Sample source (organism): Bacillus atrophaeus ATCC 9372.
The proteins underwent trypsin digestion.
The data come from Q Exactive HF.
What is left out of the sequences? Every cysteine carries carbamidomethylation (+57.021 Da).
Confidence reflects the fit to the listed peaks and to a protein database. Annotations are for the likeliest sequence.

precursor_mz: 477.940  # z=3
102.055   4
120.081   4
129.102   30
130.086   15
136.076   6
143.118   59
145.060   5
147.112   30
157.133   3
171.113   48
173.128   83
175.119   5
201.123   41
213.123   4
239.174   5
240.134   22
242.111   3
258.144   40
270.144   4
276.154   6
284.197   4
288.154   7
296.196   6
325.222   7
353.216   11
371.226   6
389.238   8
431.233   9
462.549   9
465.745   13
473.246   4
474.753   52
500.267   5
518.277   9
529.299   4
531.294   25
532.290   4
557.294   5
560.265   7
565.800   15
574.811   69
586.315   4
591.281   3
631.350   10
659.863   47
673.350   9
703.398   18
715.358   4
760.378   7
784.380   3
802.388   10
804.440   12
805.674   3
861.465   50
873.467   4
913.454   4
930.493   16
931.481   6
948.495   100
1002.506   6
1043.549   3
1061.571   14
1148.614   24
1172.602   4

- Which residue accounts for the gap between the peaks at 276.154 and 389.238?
  The gap is 113.084, which matches leucine or isoleucine (L/I), residue mass 113.084.

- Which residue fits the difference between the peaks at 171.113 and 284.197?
  Here the gap is 113.084, a match for leucine or isoleucine (L/I) with its residue mass of 113.084.

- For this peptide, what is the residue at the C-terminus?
  Residue: lysine (K).

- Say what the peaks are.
    147.112 y_1 +K
  276.154 y_2 +E
  389.238 y_3 +L
  518.277 y_4 +E
  703.398 y_6 +GK
  804.440 y_7 +T
  861.465 y_8 +G
  431.233 y_8++
  948.495 y_9 +S
  474.753 y_9++
  1061.571 y_10 +L
  531.294 y_10++
  1148.614 y_11 +S
  574.811 y_11++
  631.350 y_12++ +I
  659.863 y_13++ +G
  171.113 b_2 +LG
  284.197 b_3 +I
  371.226 b_4 +S
  129.102 y_1-H2O
  130.086 y_1-NH3
  258.144 y_2-H2O
  500.267 y_4-H2O
  930.493 y_9-H2O
  931.481 y_9-NH3
  465.745 y_9-H2O++
  565.800 y_11-H2O++
  353.216 b_4-H2O
  143.118 a_2
  145.060 SG internal
  173.128 IS-CO internal
  201.123 IS internal
  270.144 SLS-H2O internal
  288.154 SLS internal
  102.055 Imm-E

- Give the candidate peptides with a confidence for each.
  LGISLSGTGKELEK
Match probability: 0.99
Could also be: none close

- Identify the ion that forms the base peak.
  Assignment for m/z 948.495: y_9, i.e. the last 9 residues (SGTGKELEK), charge 1+.

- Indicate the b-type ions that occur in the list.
  b2, b3 and b4.

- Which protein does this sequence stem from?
  Small ribosomal subunit protein uS4 (rpsD, A0ABM5LZZ5), residues 15 to 28.

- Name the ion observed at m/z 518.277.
  At m/z 518.277: y_4, corresponding to the last 4 residues (ELEK), charge 1+.